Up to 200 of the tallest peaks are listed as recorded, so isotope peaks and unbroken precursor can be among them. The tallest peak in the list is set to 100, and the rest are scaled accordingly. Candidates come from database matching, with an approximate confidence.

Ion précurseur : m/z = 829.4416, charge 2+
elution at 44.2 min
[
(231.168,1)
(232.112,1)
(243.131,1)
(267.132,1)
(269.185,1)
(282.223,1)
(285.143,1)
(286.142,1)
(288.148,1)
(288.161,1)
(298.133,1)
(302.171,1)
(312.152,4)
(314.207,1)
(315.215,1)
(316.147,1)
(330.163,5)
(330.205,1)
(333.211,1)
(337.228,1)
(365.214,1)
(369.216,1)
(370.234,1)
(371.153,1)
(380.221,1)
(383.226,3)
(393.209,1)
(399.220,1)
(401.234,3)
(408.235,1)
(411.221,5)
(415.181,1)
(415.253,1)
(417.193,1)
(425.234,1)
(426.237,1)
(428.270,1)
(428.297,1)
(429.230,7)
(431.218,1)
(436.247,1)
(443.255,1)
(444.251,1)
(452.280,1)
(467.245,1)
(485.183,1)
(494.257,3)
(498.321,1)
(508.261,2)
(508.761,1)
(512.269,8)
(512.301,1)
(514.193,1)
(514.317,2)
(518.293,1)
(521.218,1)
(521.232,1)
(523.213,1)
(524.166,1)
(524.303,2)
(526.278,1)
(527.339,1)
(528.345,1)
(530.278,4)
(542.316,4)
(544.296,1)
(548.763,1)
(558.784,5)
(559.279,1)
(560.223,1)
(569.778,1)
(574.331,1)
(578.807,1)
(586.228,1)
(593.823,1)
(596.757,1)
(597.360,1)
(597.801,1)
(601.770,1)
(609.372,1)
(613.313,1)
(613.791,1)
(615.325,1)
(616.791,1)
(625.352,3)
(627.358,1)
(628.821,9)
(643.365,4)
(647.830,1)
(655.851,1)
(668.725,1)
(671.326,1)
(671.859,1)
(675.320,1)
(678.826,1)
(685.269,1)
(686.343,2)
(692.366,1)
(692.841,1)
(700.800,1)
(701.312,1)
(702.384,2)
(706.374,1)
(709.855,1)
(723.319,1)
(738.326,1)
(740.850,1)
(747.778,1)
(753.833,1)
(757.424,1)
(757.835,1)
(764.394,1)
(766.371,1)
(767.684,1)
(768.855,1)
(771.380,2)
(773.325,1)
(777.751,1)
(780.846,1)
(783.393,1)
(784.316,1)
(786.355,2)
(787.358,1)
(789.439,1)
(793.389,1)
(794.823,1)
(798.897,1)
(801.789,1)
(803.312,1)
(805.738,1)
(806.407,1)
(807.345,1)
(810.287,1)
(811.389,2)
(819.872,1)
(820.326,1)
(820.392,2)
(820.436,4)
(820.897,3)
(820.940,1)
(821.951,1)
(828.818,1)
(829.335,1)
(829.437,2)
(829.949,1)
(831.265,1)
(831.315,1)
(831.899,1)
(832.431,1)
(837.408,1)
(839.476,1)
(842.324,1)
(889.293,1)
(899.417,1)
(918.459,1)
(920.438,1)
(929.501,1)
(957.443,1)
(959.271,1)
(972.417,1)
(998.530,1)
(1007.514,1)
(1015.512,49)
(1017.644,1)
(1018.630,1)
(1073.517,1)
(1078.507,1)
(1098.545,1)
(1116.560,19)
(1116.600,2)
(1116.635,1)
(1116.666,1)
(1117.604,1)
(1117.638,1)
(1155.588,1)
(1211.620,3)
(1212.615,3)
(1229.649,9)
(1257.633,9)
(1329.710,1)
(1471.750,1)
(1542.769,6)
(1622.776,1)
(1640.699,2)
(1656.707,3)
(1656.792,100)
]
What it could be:
1. IDTVLTPSEQQATVR	99%
Mods: none; Calculated mass: 1656.8683 Da; Precursor mass error: +0.2 ppm; Matched intensity: 37%; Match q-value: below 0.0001
Assignments:
m/z 302.17: a3
m/z 312.15: b3-H2O
m/z 314.21: internal TVL
m/z 316.15: internal DTV
m/z 330.16: b3
m/z 399.22: internal LTPS
m/z 411.22: b4-H2O
m/z 415.18: internal TPSE
m/z 415.25: internal TVLT
m/z 429.23: b4
m/z 508.26: y9++
m/z 508.76: y9++ 13C
m/z 514.32: a5
m/z 524.30: b5-H2O
m/z 542.32: b5
m/z 558.78: y10++
m/z 574.33: y5
m/z 615.33: y11++
m/z 625.35: b6-H2O
m/z 643.37: b6
m/z 655.85: y12-H2O++
m/z 702.38: y6
m/z 706.37: y13-H2O++
m/z 764.39: y14-NH3++
m/z 820.44: parent-H2O++
m/z 820.94: parent-H2O++ 13C
m/z 829.44: parent++
m/z 918.46: y8
m/z 1015.51: y9
m/z 1098.55: y10-H2O
m/z 1116.56: y10
m/z 1211.62: y11-H2O
m/z 1212.62: b11
m/z 1229.65: y11

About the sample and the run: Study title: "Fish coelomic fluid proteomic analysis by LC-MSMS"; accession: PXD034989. Enzymatic digestion was performed using trypsin. Spectra were acquired on timsTOF Pro.